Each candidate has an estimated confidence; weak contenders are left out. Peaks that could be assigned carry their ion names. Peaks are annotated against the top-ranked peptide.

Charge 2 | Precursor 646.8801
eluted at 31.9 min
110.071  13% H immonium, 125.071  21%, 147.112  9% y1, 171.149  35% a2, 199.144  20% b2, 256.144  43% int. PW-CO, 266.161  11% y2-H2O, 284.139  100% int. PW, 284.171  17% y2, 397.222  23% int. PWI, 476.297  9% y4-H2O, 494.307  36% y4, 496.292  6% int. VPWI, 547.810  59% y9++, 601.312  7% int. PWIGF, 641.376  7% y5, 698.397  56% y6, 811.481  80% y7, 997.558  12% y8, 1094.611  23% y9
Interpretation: VVPWIGFPLHK, 0.99
Chemical formula: C66H97N15O12
Monoisotopic mass: 1291.7441 Da
Precursor error: +1.2 ppm
Share of listed intensity explained: 96%
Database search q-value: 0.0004
Termini: one end was not made by the enzyme

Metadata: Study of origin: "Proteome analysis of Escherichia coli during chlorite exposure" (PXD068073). Sample origin: Escherichia coli. The enzyme used for digestion was trypsin. For these measurements the instrument was Orbitrap Astral.